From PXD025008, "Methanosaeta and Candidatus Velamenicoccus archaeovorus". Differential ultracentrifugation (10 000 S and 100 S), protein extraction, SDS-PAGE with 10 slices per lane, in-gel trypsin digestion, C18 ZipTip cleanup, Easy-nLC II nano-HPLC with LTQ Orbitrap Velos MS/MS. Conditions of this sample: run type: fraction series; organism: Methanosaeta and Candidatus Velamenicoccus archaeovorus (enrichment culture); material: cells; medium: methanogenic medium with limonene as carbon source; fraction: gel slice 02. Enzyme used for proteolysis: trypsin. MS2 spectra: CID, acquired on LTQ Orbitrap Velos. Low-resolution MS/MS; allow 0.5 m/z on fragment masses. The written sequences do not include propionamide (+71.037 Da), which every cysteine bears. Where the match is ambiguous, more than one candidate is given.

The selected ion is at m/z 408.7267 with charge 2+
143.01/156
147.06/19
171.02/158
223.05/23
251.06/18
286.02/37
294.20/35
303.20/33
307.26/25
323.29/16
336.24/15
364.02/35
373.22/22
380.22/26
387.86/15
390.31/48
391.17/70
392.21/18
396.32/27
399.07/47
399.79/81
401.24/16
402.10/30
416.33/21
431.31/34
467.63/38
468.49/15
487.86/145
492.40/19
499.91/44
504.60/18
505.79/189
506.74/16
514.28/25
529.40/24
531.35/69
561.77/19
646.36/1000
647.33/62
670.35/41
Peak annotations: 303.20 = y3, 416.33 = y4, 531.35 = y5, 646.36 = y6, 380.22 = y7^2, 171.02 = b2, 670.35 = b7, 143.01 = a2, 373.22 = a4, 399.79 = prec-H2O^2, 647.33 = y6+i
Suggested sequence: GLDDLGVK, probability 99%
Mods: none
Elemental formula: C35H61N9O13
Monoisotopic mass: 815.4389 Da
Bonds covered: 6 of 7
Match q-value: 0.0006
Measured neutral mass: 815.439 Da